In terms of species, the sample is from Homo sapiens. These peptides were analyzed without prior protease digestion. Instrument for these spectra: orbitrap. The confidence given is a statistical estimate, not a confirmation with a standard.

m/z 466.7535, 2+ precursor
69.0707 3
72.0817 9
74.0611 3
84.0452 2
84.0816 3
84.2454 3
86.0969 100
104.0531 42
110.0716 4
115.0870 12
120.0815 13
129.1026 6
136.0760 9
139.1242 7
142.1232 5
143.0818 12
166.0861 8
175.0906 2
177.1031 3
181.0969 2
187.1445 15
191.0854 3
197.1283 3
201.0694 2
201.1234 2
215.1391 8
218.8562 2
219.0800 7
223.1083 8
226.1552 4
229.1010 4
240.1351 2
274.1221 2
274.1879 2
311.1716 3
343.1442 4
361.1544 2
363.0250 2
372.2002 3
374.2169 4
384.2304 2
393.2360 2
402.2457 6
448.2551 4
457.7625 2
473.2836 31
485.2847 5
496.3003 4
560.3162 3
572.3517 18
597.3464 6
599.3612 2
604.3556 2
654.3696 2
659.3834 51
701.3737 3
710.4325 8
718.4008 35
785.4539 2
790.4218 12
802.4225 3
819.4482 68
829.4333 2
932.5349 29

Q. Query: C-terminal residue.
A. Residue: valine (V).

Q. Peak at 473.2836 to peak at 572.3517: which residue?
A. The interval measures 99.0681 and matches valine (V), residue mass 99.0684.

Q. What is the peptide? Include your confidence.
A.
#1 AAMSVAQRV	99%

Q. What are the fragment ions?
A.
* 659.3834 = y6
* 104.0531 = imm(M)
* 473.2836 = y4
* 572.3517 = y5
* 790.4218 = y7
* 115.0870 = a2
* 143.0818 = b2
* 72.0817 = imm(V)
* 402.2457 = y3
* 343.1442 = b4-H2O
* 84.0452 = imm(Q-NH3)
* 274.1221 = b3
* 274.1879 = y2
* 361.1544 = b4
Probable second peptide in the scan: ITNRPKGF [z=2] - y1 166.0861, b2 215.1391, y2 223.1083, y4 448.2551, b4 485.2847, y5 604.3556, b6 710.4325, y6 718.4008, y7 819.4482